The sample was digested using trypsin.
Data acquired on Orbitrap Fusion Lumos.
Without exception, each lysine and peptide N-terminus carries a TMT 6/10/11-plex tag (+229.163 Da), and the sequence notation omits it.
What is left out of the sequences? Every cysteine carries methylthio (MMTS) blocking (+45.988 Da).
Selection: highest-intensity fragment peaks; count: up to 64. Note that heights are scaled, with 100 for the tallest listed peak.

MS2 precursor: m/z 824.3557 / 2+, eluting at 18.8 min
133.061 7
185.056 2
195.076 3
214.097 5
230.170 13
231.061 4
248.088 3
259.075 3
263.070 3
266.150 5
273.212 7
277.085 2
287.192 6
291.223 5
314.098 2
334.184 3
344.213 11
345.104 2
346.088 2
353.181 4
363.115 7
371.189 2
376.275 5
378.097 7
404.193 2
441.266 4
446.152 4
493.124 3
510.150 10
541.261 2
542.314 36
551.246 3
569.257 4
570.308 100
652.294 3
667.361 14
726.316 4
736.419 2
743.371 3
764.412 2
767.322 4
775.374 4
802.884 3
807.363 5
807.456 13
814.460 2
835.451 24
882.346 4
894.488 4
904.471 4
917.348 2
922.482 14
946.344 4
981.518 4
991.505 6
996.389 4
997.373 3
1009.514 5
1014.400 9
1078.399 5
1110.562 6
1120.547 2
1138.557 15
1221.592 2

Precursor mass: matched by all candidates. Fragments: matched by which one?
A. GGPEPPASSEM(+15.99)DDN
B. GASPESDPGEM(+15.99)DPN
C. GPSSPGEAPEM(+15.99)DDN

Option A: GGPEPPASSEM(+15.99)DDN.

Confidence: 0.99
Interpreted peaks:
- 133.06: y1+
- 248.09: y2+
- 363.12: y3+
- 510.15: y4+
- 1078.40: y10+
- 287.19: b1+
- 344.21: b2+
- 441.27: b3+
- 570.31: b4+
- 667.36: b5+
- 764.41: b6+
- 835.45: b7+
- 922.48: b8+
- 1009.51: b9+
- 1138.56: b10+
- 231.06: y2-NH3+
- 345.10: y3-H2O+
- 346.09: y3-NH3+
- 446.15: y4-CH4SO+
- 493.12: y4-NH3+
- 917.35: y9-CH4SO+
- 1014.40: y10-CH4SO+
- 904.47: b8-H2O+
- 991.51: b9-H2O+
- 1120.55: b10-H2O+
- 1221.59: b11-CH4SO+
- 542.31: a4+
- 736.42: a6+
- 807.46: a7+
- 894.49: a8+
- 981.52: a9+
- 1110.56: a10+
- 259.08: internal EM(+15.99)-H2O
- 263.07: internal M(+15.99)D
- 266.15: internal PPA
- 277.09: internal EM(+15.99)
- 353.18: internal PPAS
- 378.10: internal M(+15.99)DD
- 569.26: internal PPASSE
- 230.17: whole tag